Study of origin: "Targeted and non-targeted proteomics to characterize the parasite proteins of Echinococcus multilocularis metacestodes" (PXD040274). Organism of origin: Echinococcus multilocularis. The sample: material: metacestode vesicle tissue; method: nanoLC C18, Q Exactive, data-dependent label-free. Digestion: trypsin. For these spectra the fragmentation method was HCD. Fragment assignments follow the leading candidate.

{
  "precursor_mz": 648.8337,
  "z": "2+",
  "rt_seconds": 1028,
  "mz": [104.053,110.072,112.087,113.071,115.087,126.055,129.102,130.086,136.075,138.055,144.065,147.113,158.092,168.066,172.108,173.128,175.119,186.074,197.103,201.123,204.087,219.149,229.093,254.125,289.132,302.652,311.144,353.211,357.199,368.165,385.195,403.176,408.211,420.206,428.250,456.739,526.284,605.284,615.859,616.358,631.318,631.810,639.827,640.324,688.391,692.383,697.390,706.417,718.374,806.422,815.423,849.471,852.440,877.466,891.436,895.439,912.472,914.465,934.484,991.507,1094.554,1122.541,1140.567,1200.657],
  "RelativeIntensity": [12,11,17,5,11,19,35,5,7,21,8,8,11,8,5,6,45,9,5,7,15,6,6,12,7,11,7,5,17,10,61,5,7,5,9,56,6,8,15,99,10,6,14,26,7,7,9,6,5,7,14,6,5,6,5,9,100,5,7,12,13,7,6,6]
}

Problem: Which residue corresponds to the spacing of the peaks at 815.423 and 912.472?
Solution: Peak-to-peak difference 97.049; matches proline (P), residue mass 97.053.

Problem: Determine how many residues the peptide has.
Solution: 14 amino acid residues.

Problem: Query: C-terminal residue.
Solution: That is arginine (R).

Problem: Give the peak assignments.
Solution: 175.12 [y1], 420.21 [y4], 605.28 [y6], 718.37 [y7], 815.42 [y8], 408.21 [y8 2+], 912.47 [y9], 456.74 [y9 2+], 229.09 [b4], 385.20 [b5], 692.38 [b8], 806.42 [b9], 877.47 [b10], 934.48 [b11], 991.51 [b12], 1122.54 [b13], 158.09 [y1-NH3], 289.13 [y2-NH3], 403.18 [y4-NH3], 895.44 [y9-NH3], 526.28 [y10-NH3 2+], 368.17 [b5-NH3], 357.20 [a5], 849.47 [a10], 1094.55 [a13], 639.83 [prec-H2O 2+], 640.32 [prec-NH3 2+], 104.05 [imm M], 112.09 [imm R-NH3]

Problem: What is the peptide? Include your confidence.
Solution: GGGGRPPINAGGMR, probability 0.99